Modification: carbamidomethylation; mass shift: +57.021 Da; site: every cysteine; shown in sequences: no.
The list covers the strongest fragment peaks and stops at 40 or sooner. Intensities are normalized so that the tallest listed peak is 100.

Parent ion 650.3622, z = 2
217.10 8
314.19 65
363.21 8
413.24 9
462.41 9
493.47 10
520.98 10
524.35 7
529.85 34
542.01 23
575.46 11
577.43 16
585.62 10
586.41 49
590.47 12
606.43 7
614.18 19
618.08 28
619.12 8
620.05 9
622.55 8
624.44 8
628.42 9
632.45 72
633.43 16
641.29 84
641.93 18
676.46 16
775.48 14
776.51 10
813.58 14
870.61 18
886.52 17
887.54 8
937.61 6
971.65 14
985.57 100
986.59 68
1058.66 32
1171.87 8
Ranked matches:
- KLSTGHTLVMGR (99%)
Modifications: none
Formula: C55H98N18O16S
Precursor mass error: -2.3 ppm
Intensity explained: 39%
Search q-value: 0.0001
Precursor neutral mass: 1298.710 Da
Order not shown by the fragments: M10-R12
Peaks accounted for:
641.29 parent-H2O++
586.41 y11++
529.85 y10++
1058.66 y10
870.61 y8
577.43 y11-H2O++
676.46 y6
813.58 y7
971.65 y9
575.46 y5
520.98 y10-H2O++
462.41 y4
413.24 b4-NH3
1171.87 y11
363.21 y3
624.44 b6
606.43 b6-H2O
937.61 b9

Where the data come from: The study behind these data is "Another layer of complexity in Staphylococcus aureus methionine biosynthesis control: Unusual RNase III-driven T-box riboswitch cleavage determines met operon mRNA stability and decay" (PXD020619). This one is from Staphylococcus aureus subsp. aureus str. Newman. For digestion, trypsin was used. The technique used to fragment the peptides was CID. MS2 resolution: low (0.5 m/z tolerance).